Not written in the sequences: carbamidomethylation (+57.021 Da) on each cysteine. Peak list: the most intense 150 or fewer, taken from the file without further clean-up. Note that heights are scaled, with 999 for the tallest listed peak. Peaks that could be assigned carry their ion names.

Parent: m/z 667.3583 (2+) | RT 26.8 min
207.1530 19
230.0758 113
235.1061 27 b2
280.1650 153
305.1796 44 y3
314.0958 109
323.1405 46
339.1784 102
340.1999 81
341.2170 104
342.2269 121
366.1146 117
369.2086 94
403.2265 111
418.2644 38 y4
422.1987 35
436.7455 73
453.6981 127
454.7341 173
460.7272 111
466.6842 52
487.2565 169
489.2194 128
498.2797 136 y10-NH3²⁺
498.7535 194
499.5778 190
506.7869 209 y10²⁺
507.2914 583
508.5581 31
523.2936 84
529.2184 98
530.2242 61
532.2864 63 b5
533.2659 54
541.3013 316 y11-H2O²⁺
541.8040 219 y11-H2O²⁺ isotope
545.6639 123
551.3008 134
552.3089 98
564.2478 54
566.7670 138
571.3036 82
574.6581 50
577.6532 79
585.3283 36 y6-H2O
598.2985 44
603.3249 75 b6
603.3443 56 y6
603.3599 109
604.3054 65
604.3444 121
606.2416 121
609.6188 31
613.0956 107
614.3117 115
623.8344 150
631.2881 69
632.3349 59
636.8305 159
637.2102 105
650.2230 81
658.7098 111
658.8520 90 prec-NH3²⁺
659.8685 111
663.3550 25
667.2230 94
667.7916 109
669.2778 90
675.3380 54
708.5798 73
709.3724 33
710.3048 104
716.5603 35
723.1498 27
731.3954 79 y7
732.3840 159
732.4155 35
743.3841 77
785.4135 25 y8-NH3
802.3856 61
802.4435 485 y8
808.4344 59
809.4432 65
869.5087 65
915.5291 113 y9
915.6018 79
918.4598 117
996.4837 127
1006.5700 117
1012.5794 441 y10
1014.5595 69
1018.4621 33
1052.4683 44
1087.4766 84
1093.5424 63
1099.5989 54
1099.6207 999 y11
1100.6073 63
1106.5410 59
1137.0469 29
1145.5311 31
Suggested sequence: AYSPLAQGQLTGK, firm, 99%
Modified residues: none | Calculated mass: 1332.7038 Da | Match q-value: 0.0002 | Protein: Tas protein (CCNA_03777, A0A0H3CEA3) | Species: Caulobacter vibrioides | Precursor neutral mass: 1332.702 Da | Cleavage: one end was not made by the enzyme | Order taken from the database: A1-Y2, G8-Q9, T11-K13

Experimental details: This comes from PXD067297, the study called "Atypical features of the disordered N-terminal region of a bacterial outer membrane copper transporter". Sample source (organism): Caulobacter vibrioides NA1000. Experimental condition: strain: NA1000; medium: PYE. Digestion of the proteins employed trypsin. What were the spectra measured on? timsTOF Pro.